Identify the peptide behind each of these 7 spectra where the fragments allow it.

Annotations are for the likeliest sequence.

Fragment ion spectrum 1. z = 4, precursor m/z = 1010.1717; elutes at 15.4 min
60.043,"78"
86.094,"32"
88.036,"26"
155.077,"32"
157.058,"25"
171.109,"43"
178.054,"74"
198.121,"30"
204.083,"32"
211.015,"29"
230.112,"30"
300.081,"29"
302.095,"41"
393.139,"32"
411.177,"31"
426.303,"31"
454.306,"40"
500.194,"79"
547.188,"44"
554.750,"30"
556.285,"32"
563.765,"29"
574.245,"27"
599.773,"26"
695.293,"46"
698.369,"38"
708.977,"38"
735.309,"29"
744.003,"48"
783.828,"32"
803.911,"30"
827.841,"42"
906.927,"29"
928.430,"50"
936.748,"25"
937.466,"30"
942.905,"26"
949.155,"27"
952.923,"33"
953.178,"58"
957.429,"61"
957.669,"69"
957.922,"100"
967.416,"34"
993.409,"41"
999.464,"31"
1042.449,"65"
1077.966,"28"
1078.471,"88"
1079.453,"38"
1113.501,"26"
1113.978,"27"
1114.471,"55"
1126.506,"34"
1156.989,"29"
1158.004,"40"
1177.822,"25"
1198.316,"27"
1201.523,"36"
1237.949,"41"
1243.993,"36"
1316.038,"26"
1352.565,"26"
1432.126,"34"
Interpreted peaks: no ion series assigned
Likeliest peptide: no reliable match

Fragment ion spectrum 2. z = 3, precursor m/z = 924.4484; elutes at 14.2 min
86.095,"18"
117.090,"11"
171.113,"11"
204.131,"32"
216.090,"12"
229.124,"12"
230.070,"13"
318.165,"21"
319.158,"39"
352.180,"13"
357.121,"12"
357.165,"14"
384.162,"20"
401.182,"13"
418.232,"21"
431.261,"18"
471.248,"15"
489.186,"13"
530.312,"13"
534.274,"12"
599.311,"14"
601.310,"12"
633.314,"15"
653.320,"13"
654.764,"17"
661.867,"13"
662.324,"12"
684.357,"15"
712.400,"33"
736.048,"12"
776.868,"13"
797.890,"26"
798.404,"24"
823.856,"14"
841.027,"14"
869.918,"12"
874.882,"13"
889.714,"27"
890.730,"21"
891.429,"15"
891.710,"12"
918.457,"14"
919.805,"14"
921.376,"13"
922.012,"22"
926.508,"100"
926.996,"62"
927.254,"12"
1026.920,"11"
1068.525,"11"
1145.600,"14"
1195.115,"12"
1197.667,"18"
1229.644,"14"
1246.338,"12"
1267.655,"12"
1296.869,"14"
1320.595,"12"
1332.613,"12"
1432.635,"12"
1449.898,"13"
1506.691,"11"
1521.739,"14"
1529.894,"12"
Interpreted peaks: 204.13 [y2 +GK]; 319.16 [y3 +N[+0.9840]]; 418.23 [y4 +V]; 1506.69 [y16]; 471.25 [b5]; 599.31 [b6 +Q]; 712.40 [b7 +L]; 633.31 [b14^2+]; 797.89 [b18^2+]; 601.31 [y6-NH3]; 1432.64 [y15-NH3]; 653.32 [b15-NH3^2+]; 918.46 [precursor-H2O^3+]; 86.10 [imm(L/I)]
Likeliest peptide: KGDGLQLPAADGAAGSNAADSANTSLVN[+0.9840]GK
Conf.: likely, 70%
Lower-ranked matches: something unlisted (unlikely, 30%)

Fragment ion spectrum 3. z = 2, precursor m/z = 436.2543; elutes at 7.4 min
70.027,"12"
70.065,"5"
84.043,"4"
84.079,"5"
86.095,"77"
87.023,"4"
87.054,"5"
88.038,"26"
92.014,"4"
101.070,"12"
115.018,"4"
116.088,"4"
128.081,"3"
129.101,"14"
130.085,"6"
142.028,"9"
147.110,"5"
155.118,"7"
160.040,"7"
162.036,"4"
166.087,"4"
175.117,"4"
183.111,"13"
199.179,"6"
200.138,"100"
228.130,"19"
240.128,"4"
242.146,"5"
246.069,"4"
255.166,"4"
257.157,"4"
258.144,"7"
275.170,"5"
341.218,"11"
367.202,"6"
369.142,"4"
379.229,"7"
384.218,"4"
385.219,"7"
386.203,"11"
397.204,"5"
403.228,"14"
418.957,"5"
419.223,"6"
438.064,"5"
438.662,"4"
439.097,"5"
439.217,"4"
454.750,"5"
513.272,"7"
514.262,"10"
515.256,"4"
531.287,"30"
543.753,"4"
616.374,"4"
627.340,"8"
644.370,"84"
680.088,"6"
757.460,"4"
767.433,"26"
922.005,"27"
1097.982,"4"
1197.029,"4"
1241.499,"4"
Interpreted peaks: 147.11 [y1 +K]; 275.17 [y2 +Q]; 403.23 [y3 +Q]; 531.29 [y4 +Q]; 644.37 [y5 +L]; 757.46 [y6 +L]; 379.23 [y6^2+]; 228.13 [b2 +NL]; 341.22 [b3 +L]; 129.10 [y1-H2O]; 130.09 [y1-NH3]; 258.14 [y2-NH3]; 385.22 [y3-H2O]; 386.20 [y3-NH3]; 513.27 [y4-H2O]; 514.26 [y4-NH3]; 627.34 [y5-NH3]; 87.05 [a1]; 200.14 [a2]; 84.04 [imm(Q-NH3)]; 84.08 [imm(K-NH3)]; 86.10 [imm(L/I)]; 101.07 [imm(Q)]
Likeliest peptide: NLLQQQK
Conf.: confident, 99%
Mass error: +2.0 ppm
Residues the ladder does not order: none

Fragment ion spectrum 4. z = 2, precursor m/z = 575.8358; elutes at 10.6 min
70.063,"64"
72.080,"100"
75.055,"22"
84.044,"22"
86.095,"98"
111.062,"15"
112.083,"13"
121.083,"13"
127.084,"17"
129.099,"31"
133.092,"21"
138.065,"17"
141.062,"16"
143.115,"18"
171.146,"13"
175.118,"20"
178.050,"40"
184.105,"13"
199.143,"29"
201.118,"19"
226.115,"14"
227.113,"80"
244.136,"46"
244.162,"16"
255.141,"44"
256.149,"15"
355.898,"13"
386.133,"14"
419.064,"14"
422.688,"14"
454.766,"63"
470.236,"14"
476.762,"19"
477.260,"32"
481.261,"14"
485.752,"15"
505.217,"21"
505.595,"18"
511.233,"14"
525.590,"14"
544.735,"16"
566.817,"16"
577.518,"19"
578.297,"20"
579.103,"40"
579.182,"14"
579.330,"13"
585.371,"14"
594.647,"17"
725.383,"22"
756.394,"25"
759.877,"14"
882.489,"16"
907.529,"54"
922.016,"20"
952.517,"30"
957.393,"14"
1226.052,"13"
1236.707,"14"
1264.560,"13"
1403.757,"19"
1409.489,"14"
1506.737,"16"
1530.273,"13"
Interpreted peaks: no ion series assigned
Likeliest peptide: none found

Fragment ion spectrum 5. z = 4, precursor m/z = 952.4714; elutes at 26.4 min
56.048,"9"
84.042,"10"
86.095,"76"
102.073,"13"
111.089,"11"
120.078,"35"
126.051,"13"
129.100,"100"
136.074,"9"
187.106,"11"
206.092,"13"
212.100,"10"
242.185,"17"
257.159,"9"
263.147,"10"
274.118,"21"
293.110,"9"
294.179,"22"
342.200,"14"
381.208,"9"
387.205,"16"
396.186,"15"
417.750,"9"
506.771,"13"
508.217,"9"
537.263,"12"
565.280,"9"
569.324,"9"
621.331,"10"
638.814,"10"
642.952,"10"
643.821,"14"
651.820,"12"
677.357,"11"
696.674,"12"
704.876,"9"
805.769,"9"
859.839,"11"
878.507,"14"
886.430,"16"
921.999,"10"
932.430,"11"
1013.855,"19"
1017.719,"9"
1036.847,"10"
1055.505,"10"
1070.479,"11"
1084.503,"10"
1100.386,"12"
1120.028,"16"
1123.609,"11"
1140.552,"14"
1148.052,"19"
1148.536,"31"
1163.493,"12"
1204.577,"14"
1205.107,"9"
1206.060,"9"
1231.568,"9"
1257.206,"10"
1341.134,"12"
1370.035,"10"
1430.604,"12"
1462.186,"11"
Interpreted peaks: 294.18 [y2 +FK]; 381.21 [y3 +S]; 886.43 [y7]; 1055.51 [y17^2+]; 1148.05 [y20^2+ +GAG]; 1204.58 [y21^2+ +L]; 1341.13 [y23^2+ +C[+57.0215]I]; 643.82 [b11^2+]; 129.10 [y1-H2O]; 342.20 [internal EVL]; 387.21 [internal LC[+57.0215]I]; 86.10 [imm(L/I)]; 120.08 [imm(F)]; 136.07 [imm(Y)]
Likeliest peptide: FLKPPN[+0.9840]SEVLC[+57.0215]ILGAGVQAYSHYEVFTEQFSFK
Conf.: possible, 45%
Lower-ranked matches: FLKPPNSEVLC[+57.0215]ILGAGVQAYSHYEVFTEQFSFK isolated at M+1 (possible, 40%)
The 1 Da shift has two readings: isotope or deamidation.

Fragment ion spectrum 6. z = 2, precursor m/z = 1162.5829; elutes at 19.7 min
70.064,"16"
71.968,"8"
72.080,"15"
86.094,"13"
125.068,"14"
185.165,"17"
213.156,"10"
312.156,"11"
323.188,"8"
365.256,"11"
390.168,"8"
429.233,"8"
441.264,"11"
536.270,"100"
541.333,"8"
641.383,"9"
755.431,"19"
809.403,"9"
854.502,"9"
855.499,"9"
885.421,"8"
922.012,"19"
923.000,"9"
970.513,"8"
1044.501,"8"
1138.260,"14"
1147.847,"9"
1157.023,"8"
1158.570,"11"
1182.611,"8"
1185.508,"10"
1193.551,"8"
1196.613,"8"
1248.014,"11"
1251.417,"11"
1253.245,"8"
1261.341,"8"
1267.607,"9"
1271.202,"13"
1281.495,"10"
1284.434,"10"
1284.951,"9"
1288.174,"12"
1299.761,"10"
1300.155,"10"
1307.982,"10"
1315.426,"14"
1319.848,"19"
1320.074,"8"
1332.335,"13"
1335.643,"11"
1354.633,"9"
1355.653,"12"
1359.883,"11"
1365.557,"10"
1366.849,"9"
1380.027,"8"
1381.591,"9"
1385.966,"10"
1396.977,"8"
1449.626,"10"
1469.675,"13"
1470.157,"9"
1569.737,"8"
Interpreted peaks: 536.27 [y4]; 809.40 [y7 +SSV]; 1354.63 [y12]; 1469.68 [y13 +D]; 213.16 [b2 +LV]; 641.38 [b6]; 755.43 [b7 +N]; 854.50 [b8 +V]; 185.17 [a2]; 312.16 [internal VDP]; 390.17 [internal PYE]; 429.23 [internal VDLT]; 70.06 [imm(P)]; 72.08 [imm(V)]; 86.09 [imm(L/I)]; 855.50 [b8 13C]
Likeliest peptide: LVVDLTNVDPDVAYSSVPYEK isolated at M+1
Conf.: possible, 60%
Lower-ranked matches: something unlisted (possible, 40%)

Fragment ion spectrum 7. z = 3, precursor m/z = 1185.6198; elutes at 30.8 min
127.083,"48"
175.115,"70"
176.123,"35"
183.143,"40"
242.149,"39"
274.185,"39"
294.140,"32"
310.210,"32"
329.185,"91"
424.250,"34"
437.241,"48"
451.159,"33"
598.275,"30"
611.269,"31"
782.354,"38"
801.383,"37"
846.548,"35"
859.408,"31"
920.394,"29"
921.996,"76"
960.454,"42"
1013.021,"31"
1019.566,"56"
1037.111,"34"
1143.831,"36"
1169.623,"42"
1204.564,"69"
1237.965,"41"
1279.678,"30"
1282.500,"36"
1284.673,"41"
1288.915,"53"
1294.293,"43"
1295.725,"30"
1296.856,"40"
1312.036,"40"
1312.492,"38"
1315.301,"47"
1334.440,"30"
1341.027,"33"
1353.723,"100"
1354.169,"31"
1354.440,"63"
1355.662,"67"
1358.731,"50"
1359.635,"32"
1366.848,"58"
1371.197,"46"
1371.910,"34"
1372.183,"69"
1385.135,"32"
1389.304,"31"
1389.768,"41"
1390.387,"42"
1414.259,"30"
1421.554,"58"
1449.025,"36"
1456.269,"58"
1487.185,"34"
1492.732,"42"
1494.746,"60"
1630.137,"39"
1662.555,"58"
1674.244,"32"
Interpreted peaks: 274.19 [y2 +VR]; 801.38 [y6]; 1204.56 [y11]; 242.15 [b2 +IQ]; 329.19 [b3 +S]; 424.25 [b4-H2O]; 846.55 [b8-H2O]
Likeliest peptide: IQSIPLVIGQFLEAVDQNTAIVGSTTGSNYYVR isolated at M+1
Conf.: unlikely, 10%
Lower-ranked matches: IQSIPLVIGQFLEAVDQNTAIVGSTTGSN[+0.9840]YYVR (unlikely, 10%); IQSIPLVIGQFLEAVDQN[+0.9840]TAIVGSTTGSNYYVR (unlikely, 5%); something unlisted (likely, 75%)

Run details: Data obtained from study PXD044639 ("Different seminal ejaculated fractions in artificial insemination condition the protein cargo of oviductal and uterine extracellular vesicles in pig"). Organism: Sus scrofa domesticus. Sows were inseminated with one of three cumulative boar ejaculate fractions (F1 sperm-rich fraction; F2 F1 plus intermediate fraction; F3 F2 plus post-sperm-rich fraction) or left non-inseminated as controls, with five sows per group. Six days later, extracellular vesicles were isolated from oviductal and uterine flushings and their protein cargo was profiled. These runs appear to be oviductal samples, with the four groups coded A–D. The digest was prepared with trypsin. Fragment ions were generated by CID.